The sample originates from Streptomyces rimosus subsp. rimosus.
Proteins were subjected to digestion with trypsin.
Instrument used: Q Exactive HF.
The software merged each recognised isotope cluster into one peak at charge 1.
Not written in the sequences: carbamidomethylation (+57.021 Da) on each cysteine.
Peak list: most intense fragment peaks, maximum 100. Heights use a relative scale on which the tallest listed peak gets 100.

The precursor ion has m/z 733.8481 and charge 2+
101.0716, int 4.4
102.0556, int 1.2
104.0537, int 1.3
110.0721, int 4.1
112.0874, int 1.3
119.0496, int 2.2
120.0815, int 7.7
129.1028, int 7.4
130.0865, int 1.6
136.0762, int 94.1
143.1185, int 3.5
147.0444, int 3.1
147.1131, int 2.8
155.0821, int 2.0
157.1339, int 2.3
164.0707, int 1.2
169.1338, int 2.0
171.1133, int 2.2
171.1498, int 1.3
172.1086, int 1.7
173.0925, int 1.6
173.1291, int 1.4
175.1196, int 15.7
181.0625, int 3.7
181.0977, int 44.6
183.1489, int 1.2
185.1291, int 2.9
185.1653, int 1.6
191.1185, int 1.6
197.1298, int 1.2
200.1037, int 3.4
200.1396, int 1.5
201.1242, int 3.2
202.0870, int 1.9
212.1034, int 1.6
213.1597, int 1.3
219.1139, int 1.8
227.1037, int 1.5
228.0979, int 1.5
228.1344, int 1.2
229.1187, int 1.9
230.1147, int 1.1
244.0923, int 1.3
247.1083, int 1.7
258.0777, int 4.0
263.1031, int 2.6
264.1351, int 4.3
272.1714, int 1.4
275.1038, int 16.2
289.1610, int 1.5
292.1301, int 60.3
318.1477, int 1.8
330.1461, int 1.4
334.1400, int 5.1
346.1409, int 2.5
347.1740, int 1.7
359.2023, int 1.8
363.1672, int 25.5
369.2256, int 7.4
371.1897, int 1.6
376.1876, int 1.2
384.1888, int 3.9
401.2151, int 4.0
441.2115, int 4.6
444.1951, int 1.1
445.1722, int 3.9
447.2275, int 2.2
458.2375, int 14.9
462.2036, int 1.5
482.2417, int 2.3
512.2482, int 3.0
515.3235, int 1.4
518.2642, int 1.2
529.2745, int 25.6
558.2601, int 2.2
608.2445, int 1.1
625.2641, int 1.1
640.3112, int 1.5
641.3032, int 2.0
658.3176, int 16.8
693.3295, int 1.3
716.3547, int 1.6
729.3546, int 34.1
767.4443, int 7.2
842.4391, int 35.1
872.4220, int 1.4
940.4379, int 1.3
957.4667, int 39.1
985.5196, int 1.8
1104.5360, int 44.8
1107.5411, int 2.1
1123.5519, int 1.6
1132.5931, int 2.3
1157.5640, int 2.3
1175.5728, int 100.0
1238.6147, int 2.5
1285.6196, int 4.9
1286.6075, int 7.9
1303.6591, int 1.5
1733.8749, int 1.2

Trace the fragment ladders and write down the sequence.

Given a precursor m/z of 733.8481 and a charge of 2+, the neutral mass equals 1465.682 Da.

From a start of water plus a proton (19.018), the y ions read from the C-terminal end:
y1 175.1196: +156.1018 = R
y3 401.2151: +226.0955 = a gap, perhaps E + P
y4 458.2375: +57.0224 = G
y5 529.2745: +71.0370 = A
y6 658.3176: +129.0431 = E
y7 729.3546: +71.0370 = A
y8 842.4391: +113.0845 = L/I
y9 957.4667: +115.0276 = D
y10 1104.5360: +147.0693 = F
y11 1175.5728: +71.0368 = A
End of the y ladder to MH+: 291.12 = a gap, perhaps Q + Y

Reading from the N-terminal end, the b series starts at a proton (1.007):
b2 292.1301: +291.1228 = a gap, perhaps Q + Y
b3 363.1672: +71.0371 = A
b5 625.2641: +262.0969 = a gap, perhaps D + F, or M + M

The steps fix <291.1228>AFDLAEAG<226.0955>R, where a mass stands for residues that they leave open. Mass does not tell L from I, so L stands for either.

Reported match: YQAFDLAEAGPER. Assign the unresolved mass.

YQ weighs 291.122, for the gap of 291.1228.
PE weighs 226.095, for the gap of 226.0955.
Total: 1465.684 Da calculated, 1465.682 Da from the precursor.

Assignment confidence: 99%
Assignments:
175.12 → y1
401.22 → y3
458.24 → y4
529.27 → y5
658.32 → y6
729.35 → y7
842.44 → y8
957.47 → y9
1104.54 → y10
1175.57 → y11
292.13 → b2
363.17 → b3
625.26 → b5
384.19 → y3-NH3
441.21 → y4-NH3
512.25 → y5-NH3
640.31 → y6-H2O
940.44 → y9-NH3
1157.56 → y11-H2O
1285.62 → y12-H2O
1286.61 → y12-NH3
275.10 → b2-NH3
346.14 → b3-NH3
264.14 → a2
155.08 → internal GP
157.13 → internal LA-CO
172.11 → internal QA-CO
185.13 → internal LA
191.12 → internal AF-CO
200.10 → internal QA
201.12 → internal DL-CO
219.11 → internal AF
227.10 → internal PE
229.12 → internal DL
263.10 → internal FD
334.14 → internal AFD
347.17 → internal QAF
376.19 → internal FDL
447.23 → internal AFDL
101.07 → immonium Q
102.06 → immonium E
112.09 → immonium R-NH3
120.08 → immonium F
136.08 → immonium Y